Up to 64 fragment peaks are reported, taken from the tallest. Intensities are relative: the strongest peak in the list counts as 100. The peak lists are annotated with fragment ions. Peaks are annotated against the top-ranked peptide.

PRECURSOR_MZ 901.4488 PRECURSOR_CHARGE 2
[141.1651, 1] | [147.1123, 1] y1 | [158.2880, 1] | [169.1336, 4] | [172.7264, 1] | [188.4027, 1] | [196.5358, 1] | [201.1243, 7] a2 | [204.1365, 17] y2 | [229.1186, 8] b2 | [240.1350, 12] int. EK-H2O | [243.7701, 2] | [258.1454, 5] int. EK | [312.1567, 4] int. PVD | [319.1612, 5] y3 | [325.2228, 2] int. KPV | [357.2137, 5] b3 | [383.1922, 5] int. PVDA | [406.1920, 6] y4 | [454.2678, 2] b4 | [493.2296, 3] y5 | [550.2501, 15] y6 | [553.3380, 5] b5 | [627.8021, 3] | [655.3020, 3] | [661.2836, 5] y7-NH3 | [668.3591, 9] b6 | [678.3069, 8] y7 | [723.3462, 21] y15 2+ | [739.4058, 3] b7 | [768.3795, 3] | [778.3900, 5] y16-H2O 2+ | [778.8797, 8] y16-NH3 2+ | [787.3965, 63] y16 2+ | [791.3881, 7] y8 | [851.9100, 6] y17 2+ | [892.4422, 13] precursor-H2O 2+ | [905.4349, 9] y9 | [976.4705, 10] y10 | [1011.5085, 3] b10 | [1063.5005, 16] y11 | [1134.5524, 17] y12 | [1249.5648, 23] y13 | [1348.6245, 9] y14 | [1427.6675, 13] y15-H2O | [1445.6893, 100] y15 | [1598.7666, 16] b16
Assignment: VEKPVDASANIQGSSN(deam)GK
Confidence in the match: very strong, 99%
Modified residues: deamidation on N16 | Chemical formula: C74H124N22O30 | Calculated monoisotopic mass: 1800.8854 Da | Precursor error: -1.3 ppm | Bonds covered: 17 of 17 | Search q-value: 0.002 | Precursor neutral mass: 1800.883 Da

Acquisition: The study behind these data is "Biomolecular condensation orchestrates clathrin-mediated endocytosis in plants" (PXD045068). Origin (species): Arabidopsis thaliana. The sample: strain: PSB-D; material: cell suspension culture. Protein digestion was performed with trypsin. Measurements were performed with Q Exactive as the instrument.